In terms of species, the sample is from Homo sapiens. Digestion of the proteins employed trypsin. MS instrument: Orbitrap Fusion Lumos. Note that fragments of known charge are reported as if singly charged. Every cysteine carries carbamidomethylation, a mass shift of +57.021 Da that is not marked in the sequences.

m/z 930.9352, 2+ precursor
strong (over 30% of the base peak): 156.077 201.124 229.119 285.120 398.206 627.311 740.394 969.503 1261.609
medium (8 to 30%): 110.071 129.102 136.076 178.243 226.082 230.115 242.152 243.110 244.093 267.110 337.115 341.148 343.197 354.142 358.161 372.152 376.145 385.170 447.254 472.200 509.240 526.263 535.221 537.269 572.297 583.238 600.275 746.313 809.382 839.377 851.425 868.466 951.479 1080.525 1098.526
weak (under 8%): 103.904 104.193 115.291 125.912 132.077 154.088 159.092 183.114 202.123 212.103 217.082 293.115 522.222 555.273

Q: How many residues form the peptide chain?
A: Peptide length = 15 residues.

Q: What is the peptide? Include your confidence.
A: DIENQYETQITQIEH
Certainty: secure, 99%
Next best: -

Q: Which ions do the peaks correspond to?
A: y1 (156.077), y2 (285.120), y3 (398.206), y4 (526.263), y5 (627.311), y6 (740.394), y8 (969.503), y10 (1261.609), b2 (229.119), b3 (358.161), b4 (472.200), y2-H2O (267.110), y4-NH3 (509.240), y7-NH3 (851.425), y9-H2O (1080.525), b5-NH3 (583.238), a2 (201.124), TQ-H2O internal (212.103), EN-H2O internal (226.082), TQ internal (230.115), QI internal (242.152), NQ internal (243.110), EN internal (244.093), YE internal (293.115), TQI internal (343.197), ENQ-H2O internal (354.142), ENQ internal (372.152), QYET internal (522.222), imm(H) (110.071), imm(Y) (136.076)

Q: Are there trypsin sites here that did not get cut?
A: No site was missed.